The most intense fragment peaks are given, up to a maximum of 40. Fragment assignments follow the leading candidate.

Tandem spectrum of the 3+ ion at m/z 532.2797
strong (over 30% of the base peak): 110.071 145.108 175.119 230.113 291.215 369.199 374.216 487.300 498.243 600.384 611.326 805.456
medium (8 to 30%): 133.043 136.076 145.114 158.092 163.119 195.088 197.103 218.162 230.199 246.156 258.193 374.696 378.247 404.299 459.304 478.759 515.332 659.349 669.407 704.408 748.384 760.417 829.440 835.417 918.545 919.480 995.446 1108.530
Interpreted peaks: [(110.071, "immonium H"), (133.043, "immonium C(cam)"), (145.108, "intact tag"), (158.092, "y1-NH3"), (175.119, "y1"), (195.088, "internal-GH"), (218.162, "a1"), (246.156, "b1"), (369.199, "y3"), (374.216, "b2"), (374.696, "y6^2"), (459.304, "a3"), (487.300, "b3"), (498.243, "y4"), (600.384, "b4"), (611.326, "y5"), (748.384, "y6"), (760.417, "b5"), (829.440, "b6-H2O"), (835.417, "y7"), (995.446, "y8"), (1108.530, "y9")]
Rank 1: (+144.10)-TQILC(+57.02)SHLEGHR [high, 99%]
Chemical formula: C64[13C]3H111N22[15N]O20S; Monoisotopic mass: 1593.8167 Da; Mass error: +0.3 ppm; Neutral mass: 1593.817 Da; Order not shown by the fragments: G10-H11

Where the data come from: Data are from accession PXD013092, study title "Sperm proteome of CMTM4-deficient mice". Sample source (organism): Mus musculus. Sample conditions: material: sperm; itraq mix: Cmtm4 knockout and wild type. The enzyme used for digestion was trypsin. The mass spectrometer used for acquisition was Q Exactive.